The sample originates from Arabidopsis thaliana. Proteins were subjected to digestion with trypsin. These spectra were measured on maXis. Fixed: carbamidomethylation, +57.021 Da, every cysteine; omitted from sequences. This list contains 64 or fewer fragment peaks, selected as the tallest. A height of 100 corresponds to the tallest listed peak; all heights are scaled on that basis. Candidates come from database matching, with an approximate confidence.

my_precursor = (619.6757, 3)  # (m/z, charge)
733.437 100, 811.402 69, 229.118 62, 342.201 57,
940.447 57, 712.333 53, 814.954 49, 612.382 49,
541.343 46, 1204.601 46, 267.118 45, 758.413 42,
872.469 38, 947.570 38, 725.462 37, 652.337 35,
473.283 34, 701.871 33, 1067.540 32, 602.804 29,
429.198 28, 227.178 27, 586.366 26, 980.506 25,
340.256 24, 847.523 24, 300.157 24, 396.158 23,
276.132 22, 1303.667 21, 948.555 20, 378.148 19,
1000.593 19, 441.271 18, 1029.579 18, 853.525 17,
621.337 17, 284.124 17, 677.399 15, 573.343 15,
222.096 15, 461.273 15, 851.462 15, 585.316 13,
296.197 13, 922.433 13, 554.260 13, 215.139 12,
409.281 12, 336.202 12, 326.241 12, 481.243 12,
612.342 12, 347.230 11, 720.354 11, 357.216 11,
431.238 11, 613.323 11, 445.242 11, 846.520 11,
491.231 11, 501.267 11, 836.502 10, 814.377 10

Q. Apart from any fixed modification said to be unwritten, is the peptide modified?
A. No.

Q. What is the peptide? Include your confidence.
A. IDLLVVHSENYLNSLK
Confidence: very high

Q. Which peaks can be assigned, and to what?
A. 347.230 y3; 461.273 y4; 851.462 y7; 980.506 y8; 1067.540 y9; 1204.601 y10; 602.804 y10++; 1303.667 y11; 652.337 y11++; 701.871 y12++; 758.413 y13++; 814.954 y14++; 872.469 y15++; 229.118 b2; 342.201 b3; 336.202 int VVH; 441.271 int DLLV

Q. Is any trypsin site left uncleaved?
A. No site was missed.

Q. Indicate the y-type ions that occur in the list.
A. y3, y4, y7, y8, y9, y10, y11, y12, y13, y14 and y15.